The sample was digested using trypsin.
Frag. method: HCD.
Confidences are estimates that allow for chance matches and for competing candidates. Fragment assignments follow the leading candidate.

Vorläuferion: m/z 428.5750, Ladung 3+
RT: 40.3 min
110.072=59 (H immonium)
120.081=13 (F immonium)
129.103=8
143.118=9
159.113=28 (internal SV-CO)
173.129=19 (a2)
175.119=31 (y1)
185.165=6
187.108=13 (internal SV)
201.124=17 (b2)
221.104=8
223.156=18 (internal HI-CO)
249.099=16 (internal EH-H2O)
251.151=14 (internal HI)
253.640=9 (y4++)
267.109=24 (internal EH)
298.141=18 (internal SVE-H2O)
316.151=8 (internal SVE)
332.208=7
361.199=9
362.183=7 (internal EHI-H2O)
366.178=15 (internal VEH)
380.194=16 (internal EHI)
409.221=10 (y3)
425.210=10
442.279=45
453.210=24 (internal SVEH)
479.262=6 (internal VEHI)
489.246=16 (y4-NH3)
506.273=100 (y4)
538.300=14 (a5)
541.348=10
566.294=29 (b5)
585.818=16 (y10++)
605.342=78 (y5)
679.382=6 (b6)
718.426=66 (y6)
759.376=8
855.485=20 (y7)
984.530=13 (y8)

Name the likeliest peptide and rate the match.
LSVEHIVPSFR (99%)

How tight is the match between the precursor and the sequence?
m/z (calc) = 428.5751; error = -0.2 ppm.

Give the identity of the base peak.
The signal at m/z 506.273 is annotated y4: the last 4 residues (PSFR), charge 1+.

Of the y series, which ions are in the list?
y1, y3, y4, y5, y6, y7, y8 and y10.

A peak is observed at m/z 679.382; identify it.
You are looking at b6 at m/z 679.382, which corresponds to the first 6 residues (LSVEHI), charge 1+.